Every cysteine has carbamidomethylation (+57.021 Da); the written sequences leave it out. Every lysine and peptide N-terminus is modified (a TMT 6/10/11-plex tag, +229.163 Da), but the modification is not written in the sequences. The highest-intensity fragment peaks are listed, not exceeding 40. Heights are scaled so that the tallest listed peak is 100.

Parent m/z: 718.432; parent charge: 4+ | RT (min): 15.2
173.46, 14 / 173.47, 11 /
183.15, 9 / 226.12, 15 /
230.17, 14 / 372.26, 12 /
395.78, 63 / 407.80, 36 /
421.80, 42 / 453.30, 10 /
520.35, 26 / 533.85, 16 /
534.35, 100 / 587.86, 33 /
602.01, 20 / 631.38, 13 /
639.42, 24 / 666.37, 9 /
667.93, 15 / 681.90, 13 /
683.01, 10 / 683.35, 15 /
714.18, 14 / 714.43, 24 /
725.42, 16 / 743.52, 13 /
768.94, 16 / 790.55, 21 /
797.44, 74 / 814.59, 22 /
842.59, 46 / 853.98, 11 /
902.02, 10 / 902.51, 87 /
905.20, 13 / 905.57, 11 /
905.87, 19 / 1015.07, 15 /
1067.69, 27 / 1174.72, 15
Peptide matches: {"KVGVPQPIGSSTSPTAN(deam)GKK": "99%"}
Modifications: deamidation on N17 | Theoretical neutral mass: 2869.7048 Da | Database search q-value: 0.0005 | Protein: Protein phosphatase PP2A regulatory subunit B (CTHT_0010180, G0S0I9) | Organism: Chaetomium thermophilum
Matched peaks: 226.12 is internal PQ | 230.17 is cleaved tag | 372.26 is b3^2+ | 395.78 is y3^2+ | 421.80 is b4^2+ | 453.30 is y4^2+ | 534.35 is b6^2+ | 587.86 is y7^2+ | 602.01 is y14^3+ | 631.38 is y8^2+ | 639.42 is b8^2+ | 667.93 is b9^2+ | 681.90 is y9^2+ | 714.18 is precursor-NH3^4+ | 714.43 is precursor-NH3^4+ iso1 | 725.42 is y10^2+ | 743.52 is b3 | 768.94 is y11^2+ | 790.55 is y3 | 797.44 is y12^2+ | 814.59 is a4 | 842.59 is b4 | 853.98 is y13^2+ | 902.51 is y14^2+ | 905.57 is y4 | 1015.07 is y16^2+ | 1067.69 is b6 | 1174.72 is y7

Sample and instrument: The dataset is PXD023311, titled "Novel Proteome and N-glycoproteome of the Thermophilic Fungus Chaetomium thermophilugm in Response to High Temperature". Sample origin: Thermochaetoides thermophila. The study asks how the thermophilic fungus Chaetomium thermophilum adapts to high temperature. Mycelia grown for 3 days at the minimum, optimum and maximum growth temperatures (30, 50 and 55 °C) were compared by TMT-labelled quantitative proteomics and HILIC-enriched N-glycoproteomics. Experimental condition: strain: CGMCC 3.17990; material: mycelium; medium: CCM medium; time: 3 days growth; temperature: 30, 50 and 55 °C mixed in one TMT set; fraction: 5. The peptides come from proteins digested with trypsin. Instrument used: Q Exactive Plus. Fragmentation used: HCD.